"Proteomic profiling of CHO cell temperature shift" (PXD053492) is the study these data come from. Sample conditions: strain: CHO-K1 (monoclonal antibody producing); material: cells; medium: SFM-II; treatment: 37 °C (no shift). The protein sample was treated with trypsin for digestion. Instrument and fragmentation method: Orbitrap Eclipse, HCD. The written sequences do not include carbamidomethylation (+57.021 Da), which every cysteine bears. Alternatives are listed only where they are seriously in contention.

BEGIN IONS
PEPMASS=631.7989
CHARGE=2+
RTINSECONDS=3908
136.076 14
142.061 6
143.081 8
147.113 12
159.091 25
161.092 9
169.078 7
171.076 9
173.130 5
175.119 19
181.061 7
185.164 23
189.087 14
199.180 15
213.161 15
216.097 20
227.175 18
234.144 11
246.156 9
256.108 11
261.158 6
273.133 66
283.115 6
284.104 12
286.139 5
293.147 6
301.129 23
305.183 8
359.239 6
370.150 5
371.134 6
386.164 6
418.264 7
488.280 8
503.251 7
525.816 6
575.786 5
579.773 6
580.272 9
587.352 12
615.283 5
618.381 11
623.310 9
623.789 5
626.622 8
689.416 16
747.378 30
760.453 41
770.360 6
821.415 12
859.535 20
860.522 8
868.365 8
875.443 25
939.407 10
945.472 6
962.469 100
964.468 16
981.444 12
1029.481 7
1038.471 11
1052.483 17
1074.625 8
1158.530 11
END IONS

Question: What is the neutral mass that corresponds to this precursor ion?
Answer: The calculation (m/z − 1.00728) × 2 returns 1261.583 Da.

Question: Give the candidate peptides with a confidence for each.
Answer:
#1 NWSQCVELAR (0.99)

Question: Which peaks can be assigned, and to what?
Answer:
m/z 175.12: y1
m/z 246.16: y2
m/z 359.24: y3
m/z 488.28: y4
m/z 587.35: y5
m/z 747.38: y6
m/z 875.44: y7
m/z 962.47: y8
m/z 301.13: b2
m/z 283.12: b2-H2O
m/z 284.10: b2-NH3
m/z 370.15: b3-H2O
m/z 371.13: b3-NH3
m/z 273.13: a2
m/z 216.10: int(SQ)
m/z 159.09: Imm-W

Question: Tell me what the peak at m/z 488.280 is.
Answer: mz=488.280; ion=y4; description=the last 4 residues (ELAR), charge 1+

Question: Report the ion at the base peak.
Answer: The ion observed at m/z 962.469 is y8. It represents the last 8 residues (SQCVELAR), charge 1+.

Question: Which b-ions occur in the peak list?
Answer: b2.

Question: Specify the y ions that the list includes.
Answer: y1, y2, y3, y4, y5, y6, y7 and y8.